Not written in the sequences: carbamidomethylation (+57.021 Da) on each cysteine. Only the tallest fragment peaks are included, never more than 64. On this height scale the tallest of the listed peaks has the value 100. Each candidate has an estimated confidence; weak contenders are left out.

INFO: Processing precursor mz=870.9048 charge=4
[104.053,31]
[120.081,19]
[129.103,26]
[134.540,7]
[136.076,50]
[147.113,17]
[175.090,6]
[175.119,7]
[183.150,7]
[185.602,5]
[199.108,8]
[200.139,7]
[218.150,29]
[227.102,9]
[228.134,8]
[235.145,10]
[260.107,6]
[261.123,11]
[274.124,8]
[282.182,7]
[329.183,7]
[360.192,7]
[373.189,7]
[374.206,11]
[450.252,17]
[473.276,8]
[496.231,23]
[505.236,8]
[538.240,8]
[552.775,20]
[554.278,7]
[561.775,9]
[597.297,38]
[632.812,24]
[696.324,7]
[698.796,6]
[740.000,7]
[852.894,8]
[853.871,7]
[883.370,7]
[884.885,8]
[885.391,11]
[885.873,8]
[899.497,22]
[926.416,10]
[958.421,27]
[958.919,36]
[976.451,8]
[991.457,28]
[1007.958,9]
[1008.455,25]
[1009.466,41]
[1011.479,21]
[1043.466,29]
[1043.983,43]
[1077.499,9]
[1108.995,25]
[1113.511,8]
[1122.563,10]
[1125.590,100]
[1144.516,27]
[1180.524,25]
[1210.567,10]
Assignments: 104.053 (Imm-M) | 120.081 (Imm-F) | 129.103 (y1-H2O+) | 136.076 (Imm-Y) | 147.113 (y1+) | 183.150 (a2+) | 200.139 (y2-H2O+) | 218.150 (y2+) | 274.124 (int AAM) | 329.183 (y3-H2O+) | 360.192 (int PYV) | 373.189 (int AMAV) | 374.206 (b3+) | 473.276 (b4+) | 698.796 (y11++) | 852.894 (y14-CH4SO++) | 884.885 (y14++) | 885.391 (y14++ 13C) | 958.421 (y15++) | 958.919 (y15++ 13C) | 991.457 (b10-H2O+) | 1007.958 (y16++) | 1009.466 (b10+) | 1011.479 (y17-CH4SO++) | 1043.466 (y17++) | 1108.995 (y18++) | 1122.563 (b11+) | 1144.516 (y19++)
Plausible peptides: {"LPYVTM[Oxidation]GSGSLAAMAVFEDKFRPDM[Oxidation]EEEEAK": "good"}
Formula: C151H234N36O52S3; Monoisotopic mass: 3479.5935 Da; Backbone bonds with an ion: 13 of 30; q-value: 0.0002; From protein: Proteasome subunit beta type-7 (PSMB7, Q99436); Position in protein: 165-195; Protein's organism: Homo sapiens; Precursor neutral mass: 3479.590 Da; Residues the ladder does not order: L1-Y3, T5-S10, E18-K20, F21-E29

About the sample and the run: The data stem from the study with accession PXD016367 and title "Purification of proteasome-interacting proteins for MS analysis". The analysed material came from Homo sapiens. Conditions of this sample: strain: HCT116; material: cells; genotype: PSMD6-EGFP-3xFLAG knock-in (homozygous); treatment: formaldehyde cross-linking 0.2%; extract: anti-FLAG pull-down, FLAG peptide elution. Protease: trypsin. MS2 spectra: HCD, acquired on Q Exactive.